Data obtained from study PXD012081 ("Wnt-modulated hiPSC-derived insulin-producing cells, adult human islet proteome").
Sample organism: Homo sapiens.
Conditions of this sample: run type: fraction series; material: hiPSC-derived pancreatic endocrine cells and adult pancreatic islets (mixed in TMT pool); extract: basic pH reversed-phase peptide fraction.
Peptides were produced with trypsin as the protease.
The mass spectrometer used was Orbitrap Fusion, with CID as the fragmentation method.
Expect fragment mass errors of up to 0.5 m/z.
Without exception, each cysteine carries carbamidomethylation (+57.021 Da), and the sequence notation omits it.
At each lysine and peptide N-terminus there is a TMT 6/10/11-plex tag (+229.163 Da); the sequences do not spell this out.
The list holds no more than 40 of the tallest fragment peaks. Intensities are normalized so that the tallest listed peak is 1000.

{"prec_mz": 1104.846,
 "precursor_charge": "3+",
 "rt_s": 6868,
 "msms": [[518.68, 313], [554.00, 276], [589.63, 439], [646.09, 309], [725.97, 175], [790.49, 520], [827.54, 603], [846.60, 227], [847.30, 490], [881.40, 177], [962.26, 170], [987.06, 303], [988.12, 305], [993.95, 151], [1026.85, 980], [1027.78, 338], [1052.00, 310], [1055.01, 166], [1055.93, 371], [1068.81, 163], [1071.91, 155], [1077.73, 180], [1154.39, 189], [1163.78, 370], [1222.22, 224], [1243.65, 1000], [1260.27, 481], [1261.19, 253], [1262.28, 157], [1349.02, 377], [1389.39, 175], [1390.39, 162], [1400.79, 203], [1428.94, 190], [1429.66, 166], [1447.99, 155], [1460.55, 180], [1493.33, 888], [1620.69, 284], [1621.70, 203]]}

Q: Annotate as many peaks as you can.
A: [(827.54, "y7"), (987.06, "y8"), (1260.27, "y11"), (1389.39, "y12"), (1460.55, "y13"), (1620.69, "y14"), (1068.81, "y18^2"), (1400.79, "y24^2"), (518.68, "b7^2"), (554.00, "b8^2"), (589.63, "b9^2"), (646.09, "b10^2"), (725.97, "b11^2"), (790.49, "b12^2"), (847.30, "b13^2"), (962.26, "b15^2"), (1026.85, "b16^2"), (1055.93, "b17^2"), (1163.78, "b19^2"), (1243.65, "b20^2"), (1349.02, "b22^2"), (1428.94, "b23^2"), (1447.99, "y25-H2O^2"), (881.40, "b6-NH3"), (1154.39, "b19-H2O^2"), (1261.19, "y11 iso1"), (1390.39, "y12 iso1"), (1621.70, "y14 iso1")]

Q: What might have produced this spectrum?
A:
1. AVLPCQHAALCELCAEGSECPICQPGR 0.99

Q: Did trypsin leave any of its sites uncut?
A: No.